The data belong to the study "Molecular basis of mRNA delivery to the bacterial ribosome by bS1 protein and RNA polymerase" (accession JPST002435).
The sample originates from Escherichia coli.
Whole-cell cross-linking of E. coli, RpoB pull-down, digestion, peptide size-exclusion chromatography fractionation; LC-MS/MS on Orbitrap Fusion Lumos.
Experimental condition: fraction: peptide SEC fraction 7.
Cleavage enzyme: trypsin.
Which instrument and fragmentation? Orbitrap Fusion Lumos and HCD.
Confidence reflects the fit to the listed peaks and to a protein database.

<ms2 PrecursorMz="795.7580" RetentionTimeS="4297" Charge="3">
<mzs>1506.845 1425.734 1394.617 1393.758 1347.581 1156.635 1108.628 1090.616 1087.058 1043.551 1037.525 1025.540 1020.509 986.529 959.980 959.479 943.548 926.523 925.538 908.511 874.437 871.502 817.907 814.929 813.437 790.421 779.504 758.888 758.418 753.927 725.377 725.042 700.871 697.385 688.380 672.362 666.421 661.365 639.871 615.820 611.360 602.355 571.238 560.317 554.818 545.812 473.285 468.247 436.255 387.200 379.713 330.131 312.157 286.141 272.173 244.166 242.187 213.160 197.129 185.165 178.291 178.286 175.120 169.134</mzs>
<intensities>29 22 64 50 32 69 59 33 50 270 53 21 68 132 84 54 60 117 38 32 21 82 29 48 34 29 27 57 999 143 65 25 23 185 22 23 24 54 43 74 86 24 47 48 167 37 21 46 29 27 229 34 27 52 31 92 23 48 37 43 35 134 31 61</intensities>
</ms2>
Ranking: {"LVVGVGNIYASESLFAAGIHPDR": "60%", "none of these": "40%"}
Measured neutral mass: 2384.252 Da
Peaks accounted for: 175.120 (y1); 185.165 (a2); 213.160 (b2); 387.200 (y3); 725.042 (y21 3+); 959.479 (y18 2+); 959.980 (y18 2+ 13C); 1037.525 (y20 2+); 1087.058 (y21 2+)